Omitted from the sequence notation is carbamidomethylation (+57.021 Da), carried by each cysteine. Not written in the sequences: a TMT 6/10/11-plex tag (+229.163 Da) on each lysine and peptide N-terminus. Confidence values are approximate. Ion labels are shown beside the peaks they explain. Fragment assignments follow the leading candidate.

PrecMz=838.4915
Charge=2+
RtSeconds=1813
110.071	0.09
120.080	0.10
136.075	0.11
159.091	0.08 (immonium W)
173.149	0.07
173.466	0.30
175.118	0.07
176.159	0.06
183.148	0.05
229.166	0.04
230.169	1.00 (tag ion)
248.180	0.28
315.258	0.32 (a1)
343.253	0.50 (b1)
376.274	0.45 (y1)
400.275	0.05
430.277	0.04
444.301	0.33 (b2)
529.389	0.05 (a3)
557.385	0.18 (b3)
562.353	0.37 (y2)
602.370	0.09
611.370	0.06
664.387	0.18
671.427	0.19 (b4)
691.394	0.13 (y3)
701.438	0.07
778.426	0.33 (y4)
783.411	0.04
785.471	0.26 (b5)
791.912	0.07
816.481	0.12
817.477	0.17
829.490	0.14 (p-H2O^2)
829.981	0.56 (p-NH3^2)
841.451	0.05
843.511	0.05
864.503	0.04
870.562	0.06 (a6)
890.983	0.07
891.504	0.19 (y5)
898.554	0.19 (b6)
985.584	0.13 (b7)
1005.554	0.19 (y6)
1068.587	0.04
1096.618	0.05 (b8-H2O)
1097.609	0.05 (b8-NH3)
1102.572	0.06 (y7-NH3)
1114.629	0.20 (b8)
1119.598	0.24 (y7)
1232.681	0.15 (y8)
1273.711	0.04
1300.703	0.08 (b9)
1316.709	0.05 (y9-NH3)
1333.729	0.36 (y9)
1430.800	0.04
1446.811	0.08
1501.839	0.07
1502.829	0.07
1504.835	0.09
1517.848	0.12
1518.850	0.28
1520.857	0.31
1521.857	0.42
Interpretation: ITLNNLSEWK, 99%
PTMs: only the fixed ones
Chemical formula: C71[13C]8H128N16[15N]2O21
Monoisotopic mass: 1674.9711 Da
Share of listed intensity explained: 64%
Backbone bonds with an ion: 9 of 9
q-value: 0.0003
Protein: Putative cleft lip and palate protein (CTHT_0028230, G0S7I2)
Residues: 308-317
Order taken from the database: none
Further peaks fit a co-eluting peptide: TTGIVLDSGDGVTHVVPIYEGFSLPHAIAR/4 at m/z 838.45, with y1 175.118, y4 430.277, b4 602.370, y6 664.387, b5 701.438, y8 864.503, y10 1068.587

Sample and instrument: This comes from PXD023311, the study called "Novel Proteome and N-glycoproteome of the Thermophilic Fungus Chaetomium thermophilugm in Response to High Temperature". Species of origin: Thermochaetoides thermophila. Sample conditions: strain: CGMCC 3.17990; material: mycelium; medium: CCM medium; time: 3 days growth; temperature: 30, 50 and 55 °C mixed in one TMT set; fraction: 18. The peptides come from proteins digested with trypsin. Instrument used: Q Exactive Plus. Fragmentation used: HCD.